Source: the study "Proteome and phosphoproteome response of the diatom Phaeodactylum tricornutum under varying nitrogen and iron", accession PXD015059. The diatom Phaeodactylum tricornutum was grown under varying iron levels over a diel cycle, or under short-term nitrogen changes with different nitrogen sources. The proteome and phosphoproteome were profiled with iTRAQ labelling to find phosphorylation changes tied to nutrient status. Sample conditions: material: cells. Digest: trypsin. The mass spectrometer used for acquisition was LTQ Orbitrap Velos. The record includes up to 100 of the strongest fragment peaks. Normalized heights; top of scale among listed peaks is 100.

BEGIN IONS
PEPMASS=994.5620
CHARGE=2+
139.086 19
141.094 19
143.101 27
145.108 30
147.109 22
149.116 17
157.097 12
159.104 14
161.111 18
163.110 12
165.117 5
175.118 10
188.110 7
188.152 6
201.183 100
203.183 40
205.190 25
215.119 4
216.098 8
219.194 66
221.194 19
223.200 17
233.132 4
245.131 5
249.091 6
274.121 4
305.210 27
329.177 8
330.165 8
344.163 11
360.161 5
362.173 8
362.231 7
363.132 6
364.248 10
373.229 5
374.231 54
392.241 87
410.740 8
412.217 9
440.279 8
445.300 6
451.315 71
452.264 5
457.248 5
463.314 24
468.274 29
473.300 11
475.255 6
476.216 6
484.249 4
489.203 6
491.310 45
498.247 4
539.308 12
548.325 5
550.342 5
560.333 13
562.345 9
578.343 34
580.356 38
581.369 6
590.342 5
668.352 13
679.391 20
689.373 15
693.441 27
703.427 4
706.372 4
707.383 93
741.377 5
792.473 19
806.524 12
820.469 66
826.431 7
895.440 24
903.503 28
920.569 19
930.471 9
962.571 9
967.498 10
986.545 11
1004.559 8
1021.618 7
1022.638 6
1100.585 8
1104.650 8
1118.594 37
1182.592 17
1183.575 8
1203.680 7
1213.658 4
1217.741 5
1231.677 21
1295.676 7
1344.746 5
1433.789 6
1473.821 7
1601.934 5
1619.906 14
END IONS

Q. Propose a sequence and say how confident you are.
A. [iTRAQ8plex]-SVSELM[Oxidation]TNIIEK[iTRAQ8plex] (very strong)

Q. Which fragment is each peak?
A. 305.210 (tag ion), 330.165 (int SEL), 344.163 (int LM[Oxidation]T-H2O), 362.173 (int LM[Oxidation]T), 363.132 (int M[Oxidation]TN), 364.248 (a1), 392.241 (b1), 451.315 (y1), 463.314 (a2), 473.300 (b2-H2O), 476.216 (int LM[Oxidation]TN), 491.310 (b2), 550.342 (a3), 560.333 (b3-H2O), 562.345 (y2-H2O), 578.343 (b3), 580.356 (y2), 679.391 (a4), 689.373 (b4-H2O), 693.441 (y3), 707.383 (b4), 792.473 (a5), 806.524 (y4), 820.469 (b5), 903.503 (b6-CH4SO), 920.569 (y5), 967.498 (b6), 1021.618 (y6), 1104.650 (y7-CH4SO), 1118.594 (b8-CH4SO), 1182.592 (b8), 1217.741 (y8-CH4SO), 1231.677 (b9-CH4SO), 1295.676 (b9)

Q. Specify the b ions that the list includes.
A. b1, b2, b3, b4, b5, b6, b8 and b9.